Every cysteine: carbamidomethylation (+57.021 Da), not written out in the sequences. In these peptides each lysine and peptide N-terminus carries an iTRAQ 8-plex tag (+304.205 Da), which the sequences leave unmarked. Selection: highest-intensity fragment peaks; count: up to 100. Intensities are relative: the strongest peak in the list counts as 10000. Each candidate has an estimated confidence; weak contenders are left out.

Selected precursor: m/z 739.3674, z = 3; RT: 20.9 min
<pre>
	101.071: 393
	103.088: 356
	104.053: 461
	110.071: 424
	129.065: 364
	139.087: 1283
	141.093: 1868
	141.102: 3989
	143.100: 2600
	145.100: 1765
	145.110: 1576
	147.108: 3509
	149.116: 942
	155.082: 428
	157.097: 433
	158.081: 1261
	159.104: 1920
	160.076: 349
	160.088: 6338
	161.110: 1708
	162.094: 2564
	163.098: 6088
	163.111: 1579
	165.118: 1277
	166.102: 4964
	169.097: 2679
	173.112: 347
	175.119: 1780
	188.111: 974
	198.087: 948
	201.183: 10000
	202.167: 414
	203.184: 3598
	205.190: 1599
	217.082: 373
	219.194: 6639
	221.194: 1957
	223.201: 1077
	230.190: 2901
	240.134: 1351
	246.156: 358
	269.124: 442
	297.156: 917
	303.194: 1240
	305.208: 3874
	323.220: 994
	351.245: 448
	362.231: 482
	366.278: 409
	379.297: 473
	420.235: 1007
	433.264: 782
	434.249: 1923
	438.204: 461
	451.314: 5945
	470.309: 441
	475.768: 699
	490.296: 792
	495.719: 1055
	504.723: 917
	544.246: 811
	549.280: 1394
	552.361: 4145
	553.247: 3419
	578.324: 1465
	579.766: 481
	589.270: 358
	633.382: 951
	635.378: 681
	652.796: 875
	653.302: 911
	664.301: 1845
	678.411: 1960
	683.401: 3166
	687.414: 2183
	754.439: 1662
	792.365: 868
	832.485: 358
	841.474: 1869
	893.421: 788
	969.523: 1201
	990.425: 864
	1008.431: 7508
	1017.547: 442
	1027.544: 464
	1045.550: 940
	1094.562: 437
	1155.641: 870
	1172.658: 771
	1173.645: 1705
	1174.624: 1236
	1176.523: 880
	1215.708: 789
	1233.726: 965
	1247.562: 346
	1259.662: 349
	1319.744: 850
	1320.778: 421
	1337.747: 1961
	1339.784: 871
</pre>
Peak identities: 451.314 (y1 +K), 552.361 (y2 +T), 683.401 (y3 +M), 754.439 (y4 +A), 841.474 (y5 +S), 969.523 (y7 +GA), 434.249 (b1 +E), 549.280 (b2 +D), 664.301 (b3 +D), 792.365 (b4 +Q), 893.421 (b5 +T), 1008.431 (b6 +D), 1176.523 (b8 +PA), 1247.562 (b9 +A), 1094.562 (y9-NH3), 990.425 (b6-H2O), 240.134 (internal PAA), 297.156 (internal PAAG), 101.071 (imm Q), 104.053 (imm M), 305.208 (whole tag)
Ranking: {"EDDQTDPAAGASAMTK": 0.99}
Modified residues: only the fixed ones
Formula: C77[13C]14H150N24[15N]2O35S
Theoretical neutral mass: 2215.0888 Da
Precursor error: -3.8 ppm
Bonds covered: 13 of 15
Protein's organism: Microcystis aeruginosa

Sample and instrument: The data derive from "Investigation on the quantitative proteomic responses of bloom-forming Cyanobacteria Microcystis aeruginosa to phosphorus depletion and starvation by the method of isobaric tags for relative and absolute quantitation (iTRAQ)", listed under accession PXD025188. Sample origin: Microcystis aeruginosa. Experimental condition: strain: FACHB-905; material: cells; medium: BG-11 with varied phosphorus; time: 7 days; mixed conditions: phosphorus 5.4 mg/L (2 replicates), 0.054 mg/L (3 replicates), 0 mg/L (3 replicates); fraction: SCX fraction 10. Proteolysis was carried out with trypsin. Acquisition: HCD on Q Exactive HF.